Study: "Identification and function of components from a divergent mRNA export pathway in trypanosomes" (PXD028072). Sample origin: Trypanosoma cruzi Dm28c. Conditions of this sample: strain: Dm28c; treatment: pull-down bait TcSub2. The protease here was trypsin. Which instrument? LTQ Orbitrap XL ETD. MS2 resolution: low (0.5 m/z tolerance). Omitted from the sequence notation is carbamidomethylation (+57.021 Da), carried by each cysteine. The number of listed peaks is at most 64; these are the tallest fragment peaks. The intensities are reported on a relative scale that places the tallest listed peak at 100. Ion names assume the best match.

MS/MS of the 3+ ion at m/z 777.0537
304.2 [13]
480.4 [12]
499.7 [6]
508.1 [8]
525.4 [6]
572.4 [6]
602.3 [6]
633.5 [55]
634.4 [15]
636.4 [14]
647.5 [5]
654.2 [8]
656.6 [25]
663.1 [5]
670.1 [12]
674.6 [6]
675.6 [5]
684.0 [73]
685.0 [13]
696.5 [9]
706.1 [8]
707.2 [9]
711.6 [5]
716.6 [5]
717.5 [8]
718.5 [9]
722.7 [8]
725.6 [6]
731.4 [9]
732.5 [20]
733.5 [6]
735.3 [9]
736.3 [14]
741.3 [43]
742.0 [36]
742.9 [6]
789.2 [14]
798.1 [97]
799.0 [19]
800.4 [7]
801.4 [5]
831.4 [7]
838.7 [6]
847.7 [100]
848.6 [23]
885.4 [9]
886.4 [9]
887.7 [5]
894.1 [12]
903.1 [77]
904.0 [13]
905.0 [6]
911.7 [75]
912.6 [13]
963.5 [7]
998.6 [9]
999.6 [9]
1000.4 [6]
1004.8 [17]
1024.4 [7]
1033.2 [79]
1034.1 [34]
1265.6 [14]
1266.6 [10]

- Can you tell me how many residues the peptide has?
  Its length is 20 residues.

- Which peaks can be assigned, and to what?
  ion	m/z
y2 +ER	304.2
y7	885.4
y8 +L	998.6
y11 +PGI	1265.6
y12^2 +T	684.0
y13^2 +D	741.3
y14^2 +I	798.1
y15^2 +V	847.7
y16^2 +Q	911.7
y18^2 +GW	1033.2
b4	508.1
b5 +Q	636.4
b6 +V	735.3
b8 +ID	963.5
y13-H2O^2	732.5
y14-H2O^2	789.2
b6-H2O	717.5
b6-NH3	718.5
b7-NH3	831.4
b10-H2O^2	572.4
a4	480.4
y5 or y11^2	633.5
y17^2 or b18-H2O^2	1004.8
y11+i	1266.6

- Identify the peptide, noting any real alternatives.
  {"YTGWQVIDTPGILDHSLEER": "99%"}

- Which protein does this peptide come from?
  Nucleolar GTP-binding protein 1 (TCDM_01635, V5BYN7), residues 215 to 234.

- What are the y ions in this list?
  y2, y7, y8, y11, y12, y13, y14, y15, y16 and y18.

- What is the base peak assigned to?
  Assignment for m/z 847.7: y15^2, i.e. the last 15 residues (VIDTPGILDHSLEER), charge 2+.

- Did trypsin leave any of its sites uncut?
  Zero.